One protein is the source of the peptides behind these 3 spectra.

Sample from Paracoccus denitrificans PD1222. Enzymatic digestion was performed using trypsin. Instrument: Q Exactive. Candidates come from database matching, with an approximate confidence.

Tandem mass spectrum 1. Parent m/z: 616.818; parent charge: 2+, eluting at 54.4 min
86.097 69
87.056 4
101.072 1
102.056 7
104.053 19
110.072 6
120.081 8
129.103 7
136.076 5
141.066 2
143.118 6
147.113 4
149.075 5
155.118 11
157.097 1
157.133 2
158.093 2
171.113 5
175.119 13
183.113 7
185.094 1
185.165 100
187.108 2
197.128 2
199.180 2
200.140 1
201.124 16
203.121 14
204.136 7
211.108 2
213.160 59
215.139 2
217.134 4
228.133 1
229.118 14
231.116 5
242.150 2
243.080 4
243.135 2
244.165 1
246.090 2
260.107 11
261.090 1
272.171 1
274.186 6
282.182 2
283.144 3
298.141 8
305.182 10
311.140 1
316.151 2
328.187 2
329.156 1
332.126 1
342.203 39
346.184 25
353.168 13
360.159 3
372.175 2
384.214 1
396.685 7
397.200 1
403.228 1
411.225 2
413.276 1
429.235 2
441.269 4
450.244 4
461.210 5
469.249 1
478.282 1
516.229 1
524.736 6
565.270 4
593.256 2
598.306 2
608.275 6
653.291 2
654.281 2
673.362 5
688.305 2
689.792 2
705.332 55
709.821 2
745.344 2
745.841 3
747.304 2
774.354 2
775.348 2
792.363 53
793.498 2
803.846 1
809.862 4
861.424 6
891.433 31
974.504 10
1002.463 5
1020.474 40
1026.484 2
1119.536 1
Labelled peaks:
  175.119 y1 +R
  346.184 y3 +NG
  461.210 y4 +D
  608.275 y5 +F
  705.332 y6 +P
  353.168 y6++
  792.363 y7 +S
  396.685 y7++
  891.433 y8 +V
  1020.474 y9 +E
  1119.536 y10 +V
  213.160 b2 +LV
  342.203 b3 +E
  441.269 b4 +V
  158.093 y1-NH3
  329.156 y3-NH3
  688.305 y6-NH3
  774.354 y7-H2O
  1002.463 y9-H2O
  185.165 a2
  413.276 a4
  157.097 int SP-CO
  185.094 int SP
  187.108 int VS
  201.124 int VE-CO
  211.108 int VE-H2O
  229.118 int VE
  298.141 int EVS-H2O
  316.151 int EVS
  328.187 int VEV
  86.097 L/I immonium
  87.056 N immonium
  102.056 E immonium
  120.081 F immonium
Peptide call: LVEVSPFDNGR
Assignment confidence: very strong, 99%

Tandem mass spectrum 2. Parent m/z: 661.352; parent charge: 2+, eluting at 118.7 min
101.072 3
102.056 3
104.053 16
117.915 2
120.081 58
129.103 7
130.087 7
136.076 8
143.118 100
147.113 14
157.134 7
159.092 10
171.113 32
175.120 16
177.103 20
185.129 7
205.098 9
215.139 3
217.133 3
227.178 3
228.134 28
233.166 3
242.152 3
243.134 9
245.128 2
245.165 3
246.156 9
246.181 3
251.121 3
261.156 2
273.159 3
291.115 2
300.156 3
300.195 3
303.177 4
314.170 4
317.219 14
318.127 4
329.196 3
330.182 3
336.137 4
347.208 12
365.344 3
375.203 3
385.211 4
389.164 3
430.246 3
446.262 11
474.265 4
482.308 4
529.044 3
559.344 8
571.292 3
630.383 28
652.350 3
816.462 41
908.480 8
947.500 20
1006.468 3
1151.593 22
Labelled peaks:
  147.113 y1 +K
  246.181 y2 +V
  317.219 y3 +A
  446.262 y4 +E
  559.344 y5 +L
  630.383 y6 +A
  816.462 y7 +W
  947.500 y8 +M
  1151.593 y10 +GF
  171.113 b2 +GI
  228.134 b3 +G
  375.203 b4 +F
  129.103 y1-H2O
  130.087 y1-NH3
  300.195 y3-NH3
  143.118 a2
  347.208 a4
  652.350 precursor-H2O++
  157.134 int AL-CO
  177.103 int GF-CO
  185.129 int AL
  205.098 int GF
  215.139 int LE-CO
  243.134 int LE
  300.156 int EAV
  314.170 int ALE
  318.127 int MW
  336.137 int GFM
  385.211 int ALEA
  389.164 int MWA
  102.056 E immonium
  104.053 M immonium
  120.081 F immonium
  159.092 W immonium
Peptide call: GIGFMWALEAVK
Assignment confidence: very strong, 99%

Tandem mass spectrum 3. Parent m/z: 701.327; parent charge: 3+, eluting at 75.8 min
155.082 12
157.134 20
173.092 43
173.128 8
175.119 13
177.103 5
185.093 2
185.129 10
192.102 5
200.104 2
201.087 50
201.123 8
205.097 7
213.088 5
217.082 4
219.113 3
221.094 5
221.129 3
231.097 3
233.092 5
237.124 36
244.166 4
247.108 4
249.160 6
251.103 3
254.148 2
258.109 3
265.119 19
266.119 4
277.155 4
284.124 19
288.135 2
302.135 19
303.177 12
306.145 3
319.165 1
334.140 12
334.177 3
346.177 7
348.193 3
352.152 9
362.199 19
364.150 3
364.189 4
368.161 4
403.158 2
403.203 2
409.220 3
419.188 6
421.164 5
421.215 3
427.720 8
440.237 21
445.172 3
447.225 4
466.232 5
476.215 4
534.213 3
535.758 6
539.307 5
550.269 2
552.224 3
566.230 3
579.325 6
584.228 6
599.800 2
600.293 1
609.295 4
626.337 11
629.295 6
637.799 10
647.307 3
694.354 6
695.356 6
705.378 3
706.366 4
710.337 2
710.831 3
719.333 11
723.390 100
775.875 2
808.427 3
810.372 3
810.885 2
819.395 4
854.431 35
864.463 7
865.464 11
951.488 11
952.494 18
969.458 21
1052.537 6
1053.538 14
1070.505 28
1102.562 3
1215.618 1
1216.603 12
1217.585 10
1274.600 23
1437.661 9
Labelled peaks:
  175.119 y1 +R
  303.177 y2 +Q
  440.237 y3 +H
  539.307 y4 +V
  626.337 y5 +S
  723.390 y6 +P
  362.199 y6++
  854.431 y7 +M
  427.720 y7++
  969.458 y8 +D
  1070.505 y9 +T
  535.758 y9++
  1217.585 y10 +F
  609.295 y10++
  1274.600 y11 +G
  637.799 y11++
  1437.661 y12 +Y
  719.333 y12++
  775.875 y13++ +L
  819.395 y14++ +S
  201.087 b2 +AE
  302.135 b3 +T
  705.378 y6-H2O
  706.366 y6-NH3
  629.295 y11-NH3++
  810.885 y14-NH3++
  284.124 b3-H2O
  647.307 b6-H2O
  810.372 b7-H2O
  173.092 a2
  173.128 int SL-CO
  177.103 int GF-CO
  185.093 int PS
  201.123 int SL
  205.097 int GF
  213.088 int ET-H2O
  217.082 int TD
  221.094 int YG
  231.097 int ET
  233.092 int YS-H2O
  237.124 int TY-CO
  247.108 int TY-H2O
  249.160 int LY-CO
  251.103 int YS
  265.119 int TY
  277.155 int LY
  288.135 int GFT-H2O
  306.145 int GFT
  334.140 int TYS-H2O
  334.177 int LYG
  346.177 int YSL-H2O
  352.152 int TYS
  364.150 int FTD
  364.189 int YSL
  368.161 int YGF
  445.172 int TDMP
Peptide call: AETYSLYGFTDMPSVHQR
Assignment confidence: very strong, 99%

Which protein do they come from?
Aminotransferase (Pden_3984, A1B956).

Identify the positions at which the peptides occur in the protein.
AETYSLYGFTDMPSVHQR (11-28), LVEVSPFDNGR (100-110), GIGFMWALEAVK (374-385).

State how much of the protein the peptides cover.
The peptides cover 41 of the 453 residues, i.e. 9%.